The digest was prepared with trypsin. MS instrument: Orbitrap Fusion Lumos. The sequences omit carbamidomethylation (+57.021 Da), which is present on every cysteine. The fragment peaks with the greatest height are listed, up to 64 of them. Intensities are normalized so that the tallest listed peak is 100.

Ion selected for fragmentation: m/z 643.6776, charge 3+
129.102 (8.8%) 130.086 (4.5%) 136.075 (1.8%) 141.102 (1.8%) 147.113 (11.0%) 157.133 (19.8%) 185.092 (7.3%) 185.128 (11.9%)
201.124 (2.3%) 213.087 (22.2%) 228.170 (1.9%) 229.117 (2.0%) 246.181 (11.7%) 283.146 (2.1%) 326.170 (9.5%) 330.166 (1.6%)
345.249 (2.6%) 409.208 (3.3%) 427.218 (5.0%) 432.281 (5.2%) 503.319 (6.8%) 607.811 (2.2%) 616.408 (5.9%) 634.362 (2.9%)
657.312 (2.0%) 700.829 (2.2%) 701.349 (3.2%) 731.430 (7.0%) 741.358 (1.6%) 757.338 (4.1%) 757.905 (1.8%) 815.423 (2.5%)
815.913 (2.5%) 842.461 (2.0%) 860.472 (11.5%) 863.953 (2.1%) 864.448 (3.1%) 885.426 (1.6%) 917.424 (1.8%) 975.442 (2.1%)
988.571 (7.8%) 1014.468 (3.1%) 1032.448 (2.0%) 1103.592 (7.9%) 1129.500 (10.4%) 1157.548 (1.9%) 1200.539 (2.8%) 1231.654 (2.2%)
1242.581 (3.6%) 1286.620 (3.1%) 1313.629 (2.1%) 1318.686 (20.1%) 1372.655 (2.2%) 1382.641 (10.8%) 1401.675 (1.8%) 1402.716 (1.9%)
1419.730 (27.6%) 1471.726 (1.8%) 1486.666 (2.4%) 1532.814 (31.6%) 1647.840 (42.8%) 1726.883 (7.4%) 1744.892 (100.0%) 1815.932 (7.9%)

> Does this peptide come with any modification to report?
No modifications to list.

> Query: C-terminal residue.
Lysine, written K.

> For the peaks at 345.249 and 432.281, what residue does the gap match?
Peak-to-peak difference 87.032; matches serine (S), residue mass 87.032.

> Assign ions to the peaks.
- 147.113: y_1 +K
- 246.181: y_2 +V
- 345.249: y_3 +V
- 432.281: y_4 +S
- 503.319: y_5 +A
- 616.408: y_6 +I
- 731.430: y_7 +D
- 860.472: y_8 +E
- 988.571: y_9 +K
- 1103.592: y_10 +D
- 1231.654: y_11 +Q
- 1318.686: y_12 +S
- 1419.730: y_13 +T
- 1532.814: y_14 +L
- 1647.840: y_15 +D
- 1744.892: y_16 +P
- 1815.932: y_17 +A
- 185.128: b_2 +IA
- 1313.629: b_12
- 657.312: b_12²⁺
- 129.102: y_1-H2O
- 130.086: y_1-NH3
- 228.170: y_2-H2O
- 842.461: y_8-H2O
- 607.811: y_11-NH3²⁺
- 1402.716: y_13-NH3
- 757.905: y_14-H2O²⁺
- 815.423: y_15-H2O²⁺
- 815.913: y_15-NH3²⁺
- 1726.883: y_16-H2O
- 863.953: y_16-H2O²⁺
- 157.133: a_2
- 185.092: internal-PD-CO
- 201.124: internal-DL-CO
- 213.087: internal-PD
- 229.117: internal-DL
- 326.170: internal-PDL
- 330.166: internal-DLT
- 427.218: internal-PDLT
- 864.448: y_16-H2O²⁺+i

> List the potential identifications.
IAPDLTSQDKEDIASVVK
Confidence: high, 99%
Alternatives: none

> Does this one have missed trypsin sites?
Yes: after K10 (1 in all).

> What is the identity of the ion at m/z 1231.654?
Ion: y_11. m/z: 1231.654. Corresponds to the last 11 residues (QDKEDIASVVK), charge 1+.

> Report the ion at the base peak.
The peak at m/z 1744.892 is assigned to y_16, which represents the last 16 residues (PDLTSQDKEDIASVVK), charge 1+.